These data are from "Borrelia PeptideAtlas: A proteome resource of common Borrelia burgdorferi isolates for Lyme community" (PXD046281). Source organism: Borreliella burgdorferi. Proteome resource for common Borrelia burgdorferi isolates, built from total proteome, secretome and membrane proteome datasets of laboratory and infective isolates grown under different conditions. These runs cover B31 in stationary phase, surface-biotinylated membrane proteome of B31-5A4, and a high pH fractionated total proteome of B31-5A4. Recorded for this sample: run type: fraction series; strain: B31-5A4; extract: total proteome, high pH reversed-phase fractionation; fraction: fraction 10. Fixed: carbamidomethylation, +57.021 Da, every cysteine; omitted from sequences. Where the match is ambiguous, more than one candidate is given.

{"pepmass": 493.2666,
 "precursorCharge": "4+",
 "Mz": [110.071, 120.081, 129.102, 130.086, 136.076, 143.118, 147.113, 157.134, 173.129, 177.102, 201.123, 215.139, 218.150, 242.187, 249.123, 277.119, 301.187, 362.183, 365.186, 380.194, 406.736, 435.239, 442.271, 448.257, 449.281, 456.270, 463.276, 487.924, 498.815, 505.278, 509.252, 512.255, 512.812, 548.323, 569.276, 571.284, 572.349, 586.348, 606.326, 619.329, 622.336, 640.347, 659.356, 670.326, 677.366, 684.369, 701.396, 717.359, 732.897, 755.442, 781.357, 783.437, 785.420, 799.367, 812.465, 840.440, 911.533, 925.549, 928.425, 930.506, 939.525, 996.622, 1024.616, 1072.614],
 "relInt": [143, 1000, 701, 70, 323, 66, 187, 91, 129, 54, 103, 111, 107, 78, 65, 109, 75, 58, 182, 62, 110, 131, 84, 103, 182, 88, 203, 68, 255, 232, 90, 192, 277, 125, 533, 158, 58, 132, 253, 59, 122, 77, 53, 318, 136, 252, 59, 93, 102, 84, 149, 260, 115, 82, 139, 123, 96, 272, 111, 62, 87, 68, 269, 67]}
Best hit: LKIGRDELVFETGFM(+15.99)AK [99%]
PTMs: oxidation on M15 | Formula: C89H144N22O26S | Calculated mass: 1969.0343 Da | Error: +1.5 ppm | Matched intensity: 62%
Peak assignments: imm(F) = 120.081, y1-18 = 129.102, y1-17 = 130.086, y1 = 147.113, y2-17 = 201.123, y2 = 218.150, b2 = 242.187, internal FE-28 = 249.123, internal FE = 277.119, y3-64 = 301.187, y3 = 365.186, b7^2 = 406.736, y4-64 = 448.257, b8^2 = 463.276, y5-64 = 505.278, y4 = 512.255, b9^2 = 512.812, y5 = 569.276, y10-17^2 = 571.284, b10^2 = 586.348, y6-64 = 606.326, y6 = 670.326, b12^2 = 701.396, y7-18 = 781.357, y7 = 799.367, b7 = 812.465, b8 = 925.549, y8-18 = 928.425, a9 = 996.622, b9 = 1024.616